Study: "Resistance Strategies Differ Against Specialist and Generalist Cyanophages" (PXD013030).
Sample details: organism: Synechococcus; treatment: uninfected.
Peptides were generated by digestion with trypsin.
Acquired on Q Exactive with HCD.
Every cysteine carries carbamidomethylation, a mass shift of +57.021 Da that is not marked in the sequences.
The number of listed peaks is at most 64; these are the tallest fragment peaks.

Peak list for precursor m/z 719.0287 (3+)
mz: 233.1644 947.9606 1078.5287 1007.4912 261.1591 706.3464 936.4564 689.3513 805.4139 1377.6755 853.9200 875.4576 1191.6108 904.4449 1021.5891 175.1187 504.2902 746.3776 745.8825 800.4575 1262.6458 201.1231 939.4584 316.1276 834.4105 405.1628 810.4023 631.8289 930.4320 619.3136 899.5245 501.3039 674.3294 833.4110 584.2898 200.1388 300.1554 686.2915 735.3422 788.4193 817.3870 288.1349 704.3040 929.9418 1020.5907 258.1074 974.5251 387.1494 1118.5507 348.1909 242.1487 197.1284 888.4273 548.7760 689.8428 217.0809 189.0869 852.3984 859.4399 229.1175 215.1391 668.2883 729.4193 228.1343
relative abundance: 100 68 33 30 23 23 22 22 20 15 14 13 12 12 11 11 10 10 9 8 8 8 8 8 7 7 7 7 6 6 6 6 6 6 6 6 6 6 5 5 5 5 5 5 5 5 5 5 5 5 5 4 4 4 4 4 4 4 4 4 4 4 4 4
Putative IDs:
#1 FISTSEIDALAAMVSDSNKR (0.99)
Elemental formula: C91H151N25O33S | Calculated mass: 2154.0627 Da | Intensity explained: 68% | Measured neutral mass: 2154.064 Da | Order taken from the database: F1-I2, S17-K19
Ion assignments:
175.1187	y1
189.0869	int ST
201.1231	int IS
217.0809	int SE
229.1175	int ID
233.1644	a2
261.1591	b2
300.1554	int IDA
348.1909	b3
405.1628	int STSE
504.2902	y4
619.3136	y5
631.8289	y12++
706.3464	y6
745.8825	y14++
746.3776	y14++ 13C
805.4139	y7
810.4023	y15++
853.9200	y16++
904.4449	y17++
936.4564	y8
947.9606	y18++
1007.4912	y9
1078.5287	y10
1191.6108	y11
1262.6458	y12
1377.6755	y13